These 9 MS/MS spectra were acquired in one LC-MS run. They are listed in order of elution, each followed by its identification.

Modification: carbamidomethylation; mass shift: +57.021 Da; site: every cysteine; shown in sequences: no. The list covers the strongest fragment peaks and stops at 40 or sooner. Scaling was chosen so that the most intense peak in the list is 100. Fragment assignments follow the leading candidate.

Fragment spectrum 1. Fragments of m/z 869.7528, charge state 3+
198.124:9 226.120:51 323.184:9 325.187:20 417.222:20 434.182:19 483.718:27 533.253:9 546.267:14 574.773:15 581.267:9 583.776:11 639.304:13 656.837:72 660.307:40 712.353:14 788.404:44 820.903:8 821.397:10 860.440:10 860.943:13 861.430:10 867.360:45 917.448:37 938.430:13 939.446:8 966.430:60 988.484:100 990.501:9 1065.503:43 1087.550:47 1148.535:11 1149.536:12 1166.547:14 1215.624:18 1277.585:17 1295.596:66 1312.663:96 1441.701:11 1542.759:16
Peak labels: 417.22 -> y4, 546.27 -> y5 +E, 660.31 -> y6 +N, 788.40 -> y7 +K, 917.45 -> y8 +E, 988.48 -> y9 +A, 1087.55 -> y10 +V, 1215.62 -> y11 +Q, 1312.66 -> y12 +P, 656.84 -> y12²⁺, 1441.70 -> y13 +E, 1542.76 -> y14 +T, 323.18 -> b3 +KGH, 581.27 -> b5 +EE, 867.36 -> b8 +NGD, 434.18 -> b8²⁺, 966.43 -> b9 +V, 483.72 -> b9²⁺, 1065.50 -> b10 +V, 533.25 -> b10²⁺, 1166.55 -> b11 +T, 583.78 -> b11²⁺, 1295.60 -> b12 +E, 712.35 -> y13-H2O²⁺, 1148.54 -> b11-H2O, 574.77 -> b11-H2O²⁺, 1277.59 -> b12-H2O, 938.43 -> a9, 198.12 -> int. PQ-CO, 226.12 -> int. PQ, 325.19 -> int. PQV, 1149.54 -> b11-H2O+i
Sequence: KGHEENGDVVTEPQVAEKNEANGR
P(correct): 99%
Modified residues: none
Mass error: +1.7 ppm
Explained intensity: 92%
Backbone bonds with an ion: 15 of 23
Source protein: ATP-binding cassette sub-family F member 2 (ABCF2, Q9UG63)
Location: 25-48

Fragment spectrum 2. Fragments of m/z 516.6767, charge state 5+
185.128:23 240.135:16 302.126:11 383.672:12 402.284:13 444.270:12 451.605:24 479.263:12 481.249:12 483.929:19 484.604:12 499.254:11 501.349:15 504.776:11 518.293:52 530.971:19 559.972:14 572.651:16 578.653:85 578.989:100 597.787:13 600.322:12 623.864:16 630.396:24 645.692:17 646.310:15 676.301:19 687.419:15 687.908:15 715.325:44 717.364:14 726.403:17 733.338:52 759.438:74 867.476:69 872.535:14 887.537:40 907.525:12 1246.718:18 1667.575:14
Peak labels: 402.28 -> y3 +VKR, 501.35 -> y4 +V, 630.40 -> y5 +E, 759.44 -> y6 +E, 887.54 -> y7 +K, 444.27 -> y7²⁺, 687.42 -> y11²⁺, 867.48 -> y15²⁺, 578.65 -> y15³⁺, 646.31 -> b6, 733.34 -> b7 +S, 499.25 -> b5-H2O, 715.33 -> b7-H2O, 578.99 -> y15³⁺+i
Sequence: KAESTESIGSSEKTEKKEEVVKR
P(correct): 90%
Modified residues: none
Mass error: +0.8 ppm
Explained intensity: 57%
Backbone bonds with an ion: 9 of 22
Source protein: Regulator of nonsense transcripts 3B (UPF3B, Q9BZI7)
Location: 406-428

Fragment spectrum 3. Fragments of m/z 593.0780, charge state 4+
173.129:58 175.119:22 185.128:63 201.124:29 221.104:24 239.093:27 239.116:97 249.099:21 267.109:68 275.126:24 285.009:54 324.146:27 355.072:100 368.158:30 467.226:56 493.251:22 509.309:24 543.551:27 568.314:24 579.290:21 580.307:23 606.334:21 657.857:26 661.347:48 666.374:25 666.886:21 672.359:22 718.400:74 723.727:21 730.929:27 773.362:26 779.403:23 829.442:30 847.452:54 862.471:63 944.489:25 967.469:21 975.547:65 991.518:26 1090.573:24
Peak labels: 718.40 -> y6, 847.45 -> y7 +E, 975.55 -> y8 +K, 666.37 -> y11²⁺ +DKI, 723.73 -> y18³⁺, 568.31 -> y19⁴⁺ +T, 201.12 -> b2 +VT, 467.23 -> b4 +HE, 580.31 -> b5 +L, 779.40 -> b7 +QA, 991.52 -> b17²⁺, 661.35 -> b17³⁺, 829.44 -> y7-H2O, 657.86 -> y11-NH3²⁺, 173.13 -> a2, 368.16 -> int. THE
Sequence: VTHELQAMKDKIKENSEKIK
P(correct): 90%
Modified residues: none
Mass error: +1.9 ppm
Explained intensity: 41%
Backbone bonds with an ion: 10 of 19
Source protein: 26S proteasome regulatory subunit 6A (PSMC3, P17980)
Location: 62-81

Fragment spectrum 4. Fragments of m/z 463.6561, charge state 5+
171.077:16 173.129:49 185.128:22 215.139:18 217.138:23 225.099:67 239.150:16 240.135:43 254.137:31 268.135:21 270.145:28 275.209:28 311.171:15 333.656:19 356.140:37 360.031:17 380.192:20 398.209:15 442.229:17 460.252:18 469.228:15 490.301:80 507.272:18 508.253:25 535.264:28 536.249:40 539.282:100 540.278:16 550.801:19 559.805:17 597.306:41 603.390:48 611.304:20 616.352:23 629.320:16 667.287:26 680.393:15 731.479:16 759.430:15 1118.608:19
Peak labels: 275.21 -> y2 +KK, 490.30 -> y4 +SQ, 603.39 -> y5 +L, 731.48 -> y6 +K, 1118.61 -> y9 +EEE, 559.81 -> y9²⁺, 616.35 -> y10²⁺ +L, 680.39 -> y11²⁺ +K, 759.43 -> y13²⁺ +SA, 550.80 -> y9-H2O²⁺, 311.17 -> b3-H2O, 398.21 -> b4-H2O, 535.26 -> b5-H2O, 536.25 -> b5-NH3, 268.14 -> b5-H2O²⁺, 667.29 -> b6-NH3, 333.66 -> b6-H2O²⁺, 469.23 -> b9-H2O²⁺, 460.25 -> precursor-NH3⁵⁺, 225.10 -> int. SH, 356.14 -> int. SHM
Sequence: QSLSHMLSAKLEEEKLSQKK
P(correct): 90%
Modified residues: none
Mass error: +3.4 ppm
Explained intensity: 52%
Backbone bonds with an ion: 8 of 19
Source protein: Coatomer subunit beta (COPB1, P53618)
Location: 637-656

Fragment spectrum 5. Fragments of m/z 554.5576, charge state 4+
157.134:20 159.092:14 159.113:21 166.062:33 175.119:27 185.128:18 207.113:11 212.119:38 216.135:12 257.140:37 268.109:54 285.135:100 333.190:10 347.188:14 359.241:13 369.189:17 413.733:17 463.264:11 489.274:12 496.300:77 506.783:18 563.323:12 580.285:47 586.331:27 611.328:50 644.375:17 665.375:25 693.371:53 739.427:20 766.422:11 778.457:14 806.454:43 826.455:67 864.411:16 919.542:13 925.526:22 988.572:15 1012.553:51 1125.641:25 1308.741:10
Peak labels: 175.12 -> y1 +R, 359.24 -> y3 +AL, 496.30 -> y4 +H, 611.33 -> y5 +D, 739.43 -> y6 +K, 826.46 -> y7 +S, 413.73 -> y7²⁺, 925.53 -> y8 +V, 463.26 -> y8²⁺, 1012.55 -> y9 +S, 506.78 -> y9²⁺, 1125.64 -> y10 +L, 563.32 -> y10²⁺, 644.38 -> y17³⁺, 285.14 -> b2 +FH, 864.41 -> b7, 257.14 -> a2, 157.13 -> int. AL-CO, 185.13 -> int. AL, 216.14 -> int. SK, 369.19 -> int. PRD, 580.29 -> int. PRDPN, 693.37 -> int. PRDPNL
Sequence: FHPRDPNLLLSVSKDHALR
P(correct): 99%
Modified residues: none
Mass error: -0.4 ppm
Explained intensity: 67%
Backbone bonds with an ion: 11 of 18
Source protein: Polycomb protein EED (EED, O75530)
Location: 198-216

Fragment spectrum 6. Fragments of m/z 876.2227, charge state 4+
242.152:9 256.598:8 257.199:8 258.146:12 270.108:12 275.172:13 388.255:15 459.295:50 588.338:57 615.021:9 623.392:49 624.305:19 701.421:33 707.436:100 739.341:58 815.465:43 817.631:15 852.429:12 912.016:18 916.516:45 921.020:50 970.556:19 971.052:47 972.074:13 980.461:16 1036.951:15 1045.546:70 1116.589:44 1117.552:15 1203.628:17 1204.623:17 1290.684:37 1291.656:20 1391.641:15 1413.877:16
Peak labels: 275.17 -> y2 +QK, 388.26 -> y3 +L, 459.30 -> y4 +A, 588.34 -> y5 +E, 701.42 -> y6 +L, 815.47 -> y7 +N, 916.52 -> y8 +T, 1045.55 -> y9 +E, 1116.59 -> y10 +A, 1203.63 -> y11 +S, 623.39 -> b11²⁺, 1413.88 -> b13 +PA, 707.44 -> b13²⁺, 921.02 -> b18²⁺, 970.56 -> b19²⁺ +V, 258.15 -> y2-NH3, 912.02 -> b18-H2O²⁺, 242.15 -> int. IQ, 257.20 -> int. KK, 270.11 -> int. PDG, 1204.62 -> y11+i
Sequence: PKKKPTPIQLNPAPDGSAVNGTSSAETNLEALQK
P(correct): 90%
Modified residues: none
Mass error: +4.1 ppm
Explained intensity: 70%
Backbone bonds with an ion: 14 of 33
Source protein: Dual specificity mitogen-activated protein kinase kinase 1 (MAP2K1, Q02750)
Location: 2-35

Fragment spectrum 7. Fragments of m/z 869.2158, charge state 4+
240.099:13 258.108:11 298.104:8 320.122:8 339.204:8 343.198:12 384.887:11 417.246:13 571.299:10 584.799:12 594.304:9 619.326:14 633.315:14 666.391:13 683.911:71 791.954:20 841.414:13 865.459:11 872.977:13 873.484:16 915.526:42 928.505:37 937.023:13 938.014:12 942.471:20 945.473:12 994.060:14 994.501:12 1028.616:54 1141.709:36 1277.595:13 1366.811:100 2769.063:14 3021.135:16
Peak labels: 417.25 -> y3 +IER, 915.53 -> y7, 1028.62 -> y8 +L, 1141.71 -> y9 +L, 1366.81 -> y11 +PQ, 683.91 -> y11²⁺, 872.98 -> y14²⁺ +YTN, 937.02 -> y15²⁺ +Q, 928.51 -> b8, 865.46 -> b15²⁺, 584.80 -> b10-NH3²⁺, 240.10 -> int. EQ-H2O, 258.11 -> int. EQ, 339.20 -> int. PQL, 343.20 -> int. TLQ, 873.48 -> y14²⁺+i
Sequence: KKTQAEIEQEMATLQYTNPQLLEQLKIER
P(correct): 90%
Modified residues: none
Mass error: +3.0 ppm
Explained intensity: 66%
Backbone bonds with an ion: 8 of 28
Source protein: pre-mRNA 3' end processing protein WDR33 (WDR33, Q9C0J8)
Location: 535-563

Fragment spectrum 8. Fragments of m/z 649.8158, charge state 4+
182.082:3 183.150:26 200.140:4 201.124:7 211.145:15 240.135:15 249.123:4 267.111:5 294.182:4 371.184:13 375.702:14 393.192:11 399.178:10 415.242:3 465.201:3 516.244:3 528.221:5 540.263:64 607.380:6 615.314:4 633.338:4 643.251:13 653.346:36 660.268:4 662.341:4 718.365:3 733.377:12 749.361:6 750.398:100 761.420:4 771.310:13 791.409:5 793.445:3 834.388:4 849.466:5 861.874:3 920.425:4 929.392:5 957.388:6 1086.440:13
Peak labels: 393.19 -> y3 +MSR, 540.26 -> y4 +F, 653.35 -> y5 +L, 750.40 -> y6 +P, 375.70 -> y6²⁺, 849.47 -> y7 +V, 399.18 -> b4, 528.22 -> b5 +E, 643.25 -> b6 +D, 771.31 -> b7 +Q, 957.39 -> b8 +W, 1086.44 -> b9 +E, 733.38 -> y6-NH3, 371.18 -> a4, 929.39 -> a8, 183.15 -> int. PL-CO, 211.15 -> int. PL, 267.11 -> int. HE
Sequence: GGFHEDQWEKEFEKVPLFMSR
P(correct): 99%
Modified residues: none
Mass error: +4.8 ppm
Explained intensity: 79%
Backbone bonds with an ion: 11 of 20
Source protein: Tetratricopeptide repeat protein 4 (TTC4, O95801)
Location: 28-48

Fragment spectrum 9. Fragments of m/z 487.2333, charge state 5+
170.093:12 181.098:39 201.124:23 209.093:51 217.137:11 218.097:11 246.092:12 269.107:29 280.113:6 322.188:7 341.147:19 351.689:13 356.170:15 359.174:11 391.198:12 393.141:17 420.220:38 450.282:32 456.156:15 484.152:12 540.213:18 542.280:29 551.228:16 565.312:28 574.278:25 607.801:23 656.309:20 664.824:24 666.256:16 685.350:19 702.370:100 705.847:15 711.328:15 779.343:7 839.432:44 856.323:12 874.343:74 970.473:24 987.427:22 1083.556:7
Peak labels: 450.28 -> y3 +RFK, 565.31 -> y4 +D, 702.37 -> y5 +H, 351.69 -> y5²⁺, 839.43 -> y6 +H, 420.22 -> y6²⁺, 970.47 -> y7 +M, 1083.56 -> y8 +L, 542.28 -> y8²⁺, 607.80 -> y9²⁺ +M, 664.82 -> y10²⁺ +N, 685.35 -> y5-NH3, 656.31 -> y10-NH3²⁺, 705.85 -> y11-NH3²⁺, 209.09 -> b2-H2O, 484.15 -> b4-H2O, 874.34 -> b7-H2O, 987.43 -> b8-H2O, 218.10 -> int. NM-CO, 246.09 -> int. NM, 269.11 -> int. MH, 359.17 -> int. NML, 391.20 -> int. FKD, 551.23 -> int. DCFK
Sequence: EPDCFKDIVNMLMHHDRFK
P(correct): 90%
Modified residues: only the fixed ones
Mass error: +2.7 ppm
Explained intensity: 72%
Backbone bonds with an ion: 8 of 18
Source protein: Glycogen phosphorylase, brain form (PYGB, P11216)
Location: 755-773

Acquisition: Origin (species): Homo sapiens. Sample conditions: material: cultured colon cancer cells; method: Q Exactive LC-MS/MS. The digesting enzyme was trypsin. Which fragmentation method? HCD.